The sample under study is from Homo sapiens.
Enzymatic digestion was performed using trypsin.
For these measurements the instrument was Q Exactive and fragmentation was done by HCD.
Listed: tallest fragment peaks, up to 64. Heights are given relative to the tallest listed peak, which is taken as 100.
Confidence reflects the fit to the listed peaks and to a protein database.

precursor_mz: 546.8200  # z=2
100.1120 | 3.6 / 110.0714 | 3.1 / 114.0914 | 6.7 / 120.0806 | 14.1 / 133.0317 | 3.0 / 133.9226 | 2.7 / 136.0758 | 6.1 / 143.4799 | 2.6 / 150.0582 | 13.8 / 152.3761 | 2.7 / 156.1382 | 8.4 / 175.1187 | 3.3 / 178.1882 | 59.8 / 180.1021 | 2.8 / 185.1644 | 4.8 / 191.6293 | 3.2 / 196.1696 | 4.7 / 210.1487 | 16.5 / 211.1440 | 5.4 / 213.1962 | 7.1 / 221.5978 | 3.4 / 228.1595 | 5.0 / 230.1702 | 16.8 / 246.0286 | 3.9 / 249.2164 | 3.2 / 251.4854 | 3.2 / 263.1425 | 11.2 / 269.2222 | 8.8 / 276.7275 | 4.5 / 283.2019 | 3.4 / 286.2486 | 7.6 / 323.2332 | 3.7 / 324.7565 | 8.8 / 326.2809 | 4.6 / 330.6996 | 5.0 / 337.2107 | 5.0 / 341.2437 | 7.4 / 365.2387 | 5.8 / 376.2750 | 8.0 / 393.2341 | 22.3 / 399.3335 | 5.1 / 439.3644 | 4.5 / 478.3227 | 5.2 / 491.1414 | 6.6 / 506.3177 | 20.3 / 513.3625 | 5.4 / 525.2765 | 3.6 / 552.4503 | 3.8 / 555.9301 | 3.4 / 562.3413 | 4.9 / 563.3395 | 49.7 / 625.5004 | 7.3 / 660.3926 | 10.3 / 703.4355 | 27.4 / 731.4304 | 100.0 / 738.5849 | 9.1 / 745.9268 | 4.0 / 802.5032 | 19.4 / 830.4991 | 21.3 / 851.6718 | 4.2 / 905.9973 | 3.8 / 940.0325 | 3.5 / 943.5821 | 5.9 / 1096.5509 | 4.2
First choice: (+229.16)-YLGPAVLM - 99%
Calculated mass: 1091.6252 Da; Precursor mass error: +0.2 ppm; Explained intensity: 52%; Backbone bonds with an ion: 7 of 7; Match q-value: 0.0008; Precursor neutral mass: 1091.625 Da
Assignments:
y1	150.0582
y2	263.1425
b1	393.2341
b2	506.3177
b3	563.3395
b4	660.3926
b5	731.4304
b6	830.4991
b7	943.5821
a1	365.2387
a2	478.3227
a5	703.4355
a6	802.5032
imm Y	136.0758
tag ion	230.1702